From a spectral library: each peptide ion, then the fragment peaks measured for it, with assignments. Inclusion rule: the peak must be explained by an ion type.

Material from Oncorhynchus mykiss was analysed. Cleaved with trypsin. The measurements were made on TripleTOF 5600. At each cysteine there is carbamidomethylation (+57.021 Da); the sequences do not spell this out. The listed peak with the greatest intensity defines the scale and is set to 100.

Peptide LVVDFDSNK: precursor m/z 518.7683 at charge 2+
213.161:17% b2
261.155:4% y2
348.183:9% y3
463.210:5% y4
510.264:22% precursor-NH3++
610.284:8% y5
725.307:20% y6
806.369:3% y7-H2O
807.349:5% y7-NH3
824.374:100% y7
923.442:10% y8
Confidence in the match: near certain